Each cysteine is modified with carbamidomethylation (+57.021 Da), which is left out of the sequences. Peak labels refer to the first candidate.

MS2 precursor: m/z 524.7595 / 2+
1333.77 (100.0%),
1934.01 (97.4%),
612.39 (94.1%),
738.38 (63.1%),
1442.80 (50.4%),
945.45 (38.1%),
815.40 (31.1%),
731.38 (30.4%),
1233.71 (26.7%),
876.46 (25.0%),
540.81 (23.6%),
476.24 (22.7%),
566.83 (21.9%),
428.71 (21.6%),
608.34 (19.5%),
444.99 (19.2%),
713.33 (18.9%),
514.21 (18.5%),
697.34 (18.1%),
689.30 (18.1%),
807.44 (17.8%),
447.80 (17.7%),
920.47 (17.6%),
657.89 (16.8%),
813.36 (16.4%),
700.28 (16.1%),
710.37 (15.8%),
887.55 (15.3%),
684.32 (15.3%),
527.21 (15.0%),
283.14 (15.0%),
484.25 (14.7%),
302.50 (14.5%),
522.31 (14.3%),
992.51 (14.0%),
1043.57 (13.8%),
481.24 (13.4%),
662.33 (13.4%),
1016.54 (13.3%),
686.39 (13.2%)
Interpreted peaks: 522.31 is y4, 738.38 is y6, 527.21 is b4, 283.14 is a2
Putative IDs:
1) FYTDYALR | 90%
Modifications: none | Formula: C50H69N11O14 | Precursor mass error: +1.8 ppm | Bond coverage: 2 of 7 | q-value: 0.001 | Source protein: HD domain-containing protein (SAMN05444388_102504, A0A1M5JFB9) | Protein's organism: Flavobacterium johnsoniae | Precursor neutral mass: 1047.504 Da

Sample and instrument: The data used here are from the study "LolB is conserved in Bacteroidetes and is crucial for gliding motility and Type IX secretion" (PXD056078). Sample species: Flavobacterium johnsoniae. The protease here was trypsin. Spectra from timsTOF Pro.